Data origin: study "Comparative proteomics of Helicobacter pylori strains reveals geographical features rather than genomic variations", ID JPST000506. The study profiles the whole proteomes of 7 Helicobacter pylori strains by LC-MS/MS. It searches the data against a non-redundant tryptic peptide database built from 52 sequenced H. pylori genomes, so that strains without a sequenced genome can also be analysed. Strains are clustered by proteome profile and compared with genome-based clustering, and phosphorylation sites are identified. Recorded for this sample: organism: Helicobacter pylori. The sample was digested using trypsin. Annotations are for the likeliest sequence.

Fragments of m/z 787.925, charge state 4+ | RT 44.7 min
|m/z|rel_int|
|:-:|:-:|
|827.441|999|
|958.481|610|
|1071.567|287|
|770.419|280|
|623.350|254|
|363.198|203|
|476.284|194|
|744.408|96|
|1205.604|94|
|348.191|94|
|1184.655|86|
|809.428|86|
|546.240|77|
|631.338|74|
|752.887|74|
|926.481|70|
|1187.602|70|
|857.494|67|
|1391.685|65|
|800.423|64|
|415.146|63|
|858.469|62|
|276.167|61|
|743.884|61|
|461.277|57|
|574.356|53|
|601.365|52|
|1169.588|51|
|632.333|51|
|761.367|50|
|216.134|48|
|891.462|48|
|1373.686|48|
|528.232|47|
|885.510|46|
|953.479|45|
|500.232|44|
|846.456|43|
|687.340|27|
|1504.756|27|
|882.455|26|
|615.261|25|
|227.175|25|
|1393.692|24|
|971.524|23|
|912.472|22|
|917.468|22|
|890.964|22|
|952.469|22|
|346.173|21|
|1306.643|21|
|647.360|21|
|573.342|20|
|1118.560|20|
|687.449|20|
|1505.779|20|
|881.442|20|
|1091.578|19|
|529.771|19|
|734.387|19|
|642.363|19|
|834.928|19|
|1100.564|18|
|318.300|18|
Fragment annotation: 958.48 y8 | 1071.57 y9 | 1184.66 y10 | 546.24 b5 | 761.37 b7 | 1205.60 b11 | 1391.69 b12 | 1504.76 b13 | 752.89 b13^2+ | 809.43 b14^2+ | 890.96 b15^2+ | 926.48 b16^2+ | 415.15 b4-18 | 528.23 b5-18 | 615.26 b6-18 | 1100.56 b10-18 | 1187.60 b11-18 | 1373.69 b12-18 | 687.34 b12-18^2+ | 743.88 b13-18^2+ | 800.42 b14-18^2+ | 882.46 b15-17^2+ | 917.47 b16-18^2+ | 348.19 internal IFS | 461.28 internal ILYA | 744.41 internal PIFSWI
Best match: ESTDISKPIFSWILYALLLM[+15.9949]GFFISAR[+14.0157]
Conf.: likely
Close rivals: none